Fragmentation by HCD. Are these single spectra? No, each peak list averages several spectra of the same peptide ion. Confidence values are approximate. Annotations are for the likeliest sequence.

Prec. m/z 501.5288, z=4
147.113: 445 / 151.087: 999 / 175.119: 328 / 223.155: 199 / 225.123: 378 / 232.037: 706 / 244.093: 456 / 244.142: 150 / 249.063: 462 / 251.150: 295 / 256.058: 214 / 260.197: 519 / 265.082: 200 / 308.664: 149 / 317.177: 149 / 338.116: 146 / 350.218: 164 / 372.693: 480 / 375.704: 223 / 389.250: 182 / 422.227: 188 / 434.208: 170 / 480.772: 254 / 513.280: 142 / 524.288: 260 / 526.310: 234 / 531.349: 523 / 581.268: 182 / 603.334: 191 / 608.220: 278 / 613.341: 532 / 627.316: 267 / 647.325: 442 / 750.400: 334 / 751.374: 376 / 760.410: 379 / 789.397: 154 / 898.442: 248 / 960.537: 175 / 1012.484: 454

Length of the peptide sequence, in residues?
17 amino acid residues.

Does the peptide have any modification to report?
No, nothing to report.

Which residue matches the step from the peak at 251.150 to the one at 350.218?
The gap amounts to 99.068; the matching residue is valine (V) at residue mass 99.068.

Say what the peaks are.
* 175.12 = y1
* 389.25 = y3
* 526.31 = y4
* 613.34 = y5
* 750.40 = y6
* 375.70 = y6 2+
* 960.54 = y8
* 480.77 = y8 2+
* 524.29 = y9 2+
* 251.15 = b2
* 350.22 = b3
* 244.14 = b4 2+
* 308.66 = b5 2+
* 372.69 = b6 2+
* 422.23 = b7 2+
* 513.28 = b9-H2O 2+
* 223.16 = a2

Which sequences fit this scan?
  HLVHEQVISPLHSHLTR (0.99)

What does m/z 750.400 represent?
m/z 750.400 represents y6, namely the last 6 residues (HSHLTR), charge 1+.

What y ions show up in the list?
y1, y3, y4, y5, y6, y8 and y9.

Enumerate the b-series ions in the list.
b2, b3, b4, b5, b6 and b7.

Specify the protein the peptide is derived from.
HTH-type transcriptional dual regulator CecR (cecR, P0ACU0), residues 134 to 150.